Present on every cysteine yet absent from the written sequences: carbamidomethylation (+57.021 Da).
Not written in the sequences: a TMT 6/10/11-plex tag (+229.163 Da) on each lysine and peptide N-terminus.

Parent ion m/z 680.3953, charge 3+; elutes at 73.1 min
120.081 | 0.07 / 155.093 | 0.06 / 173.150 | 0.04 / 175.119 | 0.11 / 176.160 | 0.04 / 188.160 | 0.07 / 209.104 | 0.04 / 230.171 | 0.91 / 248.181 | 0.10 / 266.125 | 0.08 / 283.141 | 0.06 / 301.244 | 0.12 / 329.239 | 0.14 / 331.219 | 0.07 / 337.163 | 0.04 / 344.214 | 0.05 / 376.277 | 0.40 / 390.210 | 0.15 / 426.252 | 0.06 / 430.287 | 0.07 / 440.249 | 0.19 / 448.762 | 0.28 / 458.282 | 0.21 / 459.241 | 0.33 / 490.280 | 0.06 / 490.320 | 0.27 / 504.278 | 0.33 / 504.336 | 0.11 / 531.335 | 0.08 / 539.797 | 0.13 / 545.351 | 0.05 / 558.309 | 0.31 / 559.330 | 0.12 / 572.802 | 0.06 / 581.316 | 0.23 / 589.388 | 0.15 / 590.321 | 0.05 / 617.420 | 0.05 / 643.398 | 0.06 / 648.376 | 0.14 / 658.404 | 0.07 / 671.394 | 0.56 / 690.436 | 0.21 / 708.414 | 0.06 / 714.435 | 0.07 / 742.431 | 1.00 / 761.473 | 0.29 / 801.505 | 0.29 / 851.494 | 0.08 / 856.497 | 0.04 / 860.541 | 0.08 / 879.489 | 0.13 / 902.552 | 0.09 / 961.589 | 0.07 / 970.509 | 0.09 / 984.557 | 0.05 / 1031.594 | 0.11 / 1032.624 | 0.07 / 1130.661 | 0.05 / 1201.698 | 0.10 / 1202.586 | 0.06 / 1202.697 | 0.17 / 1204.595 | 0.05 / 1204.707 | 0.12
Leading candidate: NDVLAHQATVATVNK
Reliability: near certain
Could also be: none found
PTMs: only the fixed ones; Chemical formula: C83[13C]8H153N23[15N]2O27; Calculated monoisotopic mass: 2038.1577 Da; Mass error: +3.1 ppm; Intensity explained: 63%; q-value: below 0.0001; Neutral mass: 2038.164 Da
What each peak is:
120.081 | 0.07 unknown / 155.093 | 0.06 unknown / 173.150 | 0.04 unknown / 175.119 | 0.11 unknown / 176.160 | 0.04 unknown / 188.160 | 0.07 unknown / 209.104 | 0.04 int(AH) / 230.171 | 0.91 intact tag / 248.181 | 0.10 unknown / 266.125 | 0.08 int(HQ) / 283.141 | 0.06 unknown / 301.244 | 0.12 unknown / 329.239 | 0.14 unknown / 331.219 | 0.07 unknown / 337.163 | 0.04 int(AHQ) / 344.214 | 0.05 b1 / 376.277 | 0.40 y1 / 390.210 | 0.15 unknown / 426.252 | 0.06 unknown / 430.287 | 0.07 unknown / 440.249 | 0.19 b6^2+ / 448.762 | 0.28 unknown / 458.282 | 0.21 unknown / 459.241 | 0.33 b2 / 490.280 | 0.06 unknown / 490.320 | 0.27 y2 / 504.278 | 0.33 b7^2+ / 504.336 | 0.11 unknown / 531.335 | 0.08 unknown / 539.797 | 0.13 b8^2+ / 545.351 | 0.05 unknown / 558.309 | 0.31 b3 / 559.330 | 0.12 unknown / 572.802 | 0.06 unknown / 581.316 | 0.23 b9-18^2+ / 589.388 | 0.15 y3 / 590.321 | 0.05 b9^2+ / 617.420 | 0.05 unknown / 643.398 | 0.06 a4 / 648.376 | 0.14 unknown / 658.404 | 0.07 unknown / 671.394 | 0.56 b4 / 690.436 | 0.21 y4 / 708.414 | 0.06 unknown / 714.435 | 0.07 a5 / 742.431 | 1.00 b5 / 761.473 | 0.29 y5 / 801.505 | 0.29 unknown / 851.494 | 0.08 a6 / 856.497 | 0.04 unknown / 860.541 | 0.08 y6 / 879.489 | 0.13 b6 / 902.552 | 0.09 unknown / 961.589 | 0.07 y7 / 970.509 | 0.09 unknown / 984.557 | 0.05 unknown / 1031.594 | 0.11 unknown / 1032.624 | 0.07 y8 / 1130.661 | 0.05 unknown / 1201.698 | 0.10 unknown / 1202.586 | 0.06 unknown / 1202.697 | 0.17 unknown / 1204.595 | 0.05 unknown / 1204.707 | 0.12 unknown

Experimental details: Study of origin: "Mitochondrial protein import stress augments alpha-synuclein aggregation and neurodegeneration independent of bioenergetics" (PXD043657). The biological material was derived from Mus musculus. Recorded for this sample: material: spinal cord, Triton X-100 insoluble fraction; extract: 0.5% Triton X-100 insoluble fraction. Protease for the digest: trypsin. Instrument = Orbitrap Fusion Lumos.